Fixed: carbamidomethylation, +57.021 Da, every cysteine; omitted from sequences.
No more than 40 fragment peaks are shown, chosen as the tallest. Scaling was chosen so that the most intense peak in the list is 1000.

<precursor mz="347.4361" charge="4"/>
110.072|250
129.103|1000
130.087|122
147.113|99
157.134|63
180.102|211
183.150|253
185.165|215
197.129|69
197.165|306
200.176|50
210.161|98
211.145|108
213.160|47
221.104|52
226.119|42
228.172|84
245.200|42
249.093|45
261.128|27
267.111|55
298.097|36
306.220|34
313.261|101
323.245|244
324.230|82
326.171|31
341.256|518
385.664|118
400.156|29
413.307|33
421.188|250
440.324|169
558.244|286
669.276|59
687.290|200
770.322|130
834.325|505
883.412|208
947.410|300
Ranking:
  KVIVIM[Oxidation]EHCNK 99%
PTMs: oxidation on M6
Chemical formula: C59H103N17O17S2
Calculated monoisotopic mass: 1385.7159 Da
Error: -0.5 ppm
Share of listed intensity explained: 80%
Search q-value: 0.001
Order taken from the database: K1-V2, C9-N10
Ion assignments:
  110.072 immonium H
  129.103 y1-H2O
  130.087 y1-NH3
  147.113 y1
  185.165 int VI-CO
  200.176 a2
  210.161 b2-H2O
  211.145 b2-NH3
  213.160 int VI
  228.172 b2
  261.128 int IM[Oxidation]
  267.111 int EH
  298.097 int HC
  313.261 a3
  323.245 b3-H2O
  324.230 b3-NH3
  341.256 b3
  421.188 y3
  440.324 b4
  558.244 y4
  669.276 y5-H2O
  687.290 y5
  770.322 y6-CH4SO
  834.325 y6
  883.412 y7-CH4SO
  947.410 y7

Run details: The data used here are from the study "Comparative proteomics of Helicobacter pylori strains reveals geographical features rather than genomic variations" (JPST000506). Sample details: organism: Helicobacter pylori. The digestion used trypsin.